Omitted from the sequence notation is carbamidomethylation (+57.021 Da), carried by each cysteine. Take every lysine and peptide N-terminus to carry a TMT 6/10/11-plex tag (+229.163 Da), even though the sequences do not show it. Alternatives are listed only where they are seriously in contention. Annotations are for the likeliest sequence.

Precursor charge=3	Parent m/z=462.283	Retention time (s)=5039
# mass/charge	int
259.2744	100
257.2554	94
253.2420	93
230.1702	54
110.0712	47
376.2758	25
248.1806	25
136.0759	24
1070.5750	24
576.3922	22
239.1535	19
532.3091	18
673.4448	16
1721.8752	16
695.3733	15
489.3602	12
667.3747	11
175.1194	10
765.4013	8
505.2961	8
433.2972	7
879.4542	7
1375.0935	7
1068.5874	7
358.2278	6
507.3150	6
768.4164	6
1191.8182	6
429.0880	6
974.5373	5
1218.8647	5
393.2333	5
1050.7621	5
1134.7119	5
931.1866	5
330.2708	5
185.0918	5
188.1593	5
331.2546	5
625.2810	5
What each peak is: 230.1702 intact tag, 376.2758 y1, 136.0759 Y immonium, 576.3922 y3, 532.3091 b2-NH3, 673.4448 y4, 695.3733 b3-NH3, 489.3602 y2, 879.4542 b5-NH3, 393.2333 b1
Rank 1: YRYPSLK
How sure: firm
Elemental formula: C60[13C]8H107N13[15N]2O15
Calculated mass: 1383.8280 Da
Share of listed intensity explained: 26%
Backbone bonds with an ion: 5 of 6
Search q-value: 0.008
Species: Mytilus galloprovincialis
Order taken from the database: R2-Y3

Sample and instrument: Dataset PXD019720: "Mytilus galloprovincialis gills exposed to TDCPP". The sample was prepared from Mytilus galloprovincialis. Sample details: run type: fraction series; material: gills; mixed conditions: control, solvent control (acetone) and TDCPP 10 µg/L at 7 and 28 days; extract: high pH reversed-phase peptide fraction; fraction: fraction 8. The peptides result from digestion with trypsin. Instrument for these spectra: LTQ Orbitrap Elite.